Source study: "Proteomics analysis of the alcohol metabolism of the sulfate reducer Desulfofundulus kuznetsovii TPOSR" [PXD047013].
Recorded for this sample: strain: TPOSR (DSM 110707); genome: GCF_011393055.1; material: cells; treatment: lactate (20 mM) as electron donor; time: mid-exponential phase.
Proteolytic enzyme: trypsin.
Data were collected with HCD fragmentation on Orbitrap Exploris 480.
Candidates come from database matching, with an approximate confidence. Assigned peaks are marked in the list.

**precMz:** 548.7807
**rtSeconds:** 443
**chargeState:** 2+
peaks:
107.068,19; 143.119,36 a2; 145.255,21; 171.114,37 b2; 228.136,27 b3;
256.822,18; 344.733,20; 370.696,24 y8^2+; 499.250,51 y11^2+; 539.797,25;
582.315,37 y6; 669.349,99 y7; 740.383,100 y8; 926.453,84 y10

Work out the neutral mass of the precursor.
From (m/z − 1.00728) × 2 we get 1095.547 Da.

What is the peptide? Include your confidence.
{"VAGEASGGVHGR": 0.99}

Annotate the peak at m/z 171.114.
The ion b2 gives the peak at m/z 171.114; it corresponds to the first 2 residues (VA), charge 1+.

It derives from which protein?
FAD-binding protein (GFC01_12280, A0A6N7IV60, Desulfofundulus thermobenzoicus), residues 453 to 464; the same sequence is also encoded elsewhere (other genes: 1).

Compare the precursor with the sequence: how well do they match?
The calculated m/z comes out at 548.7783, for an error of +4.3 ppm.

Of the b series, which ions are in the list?
b2 and b3.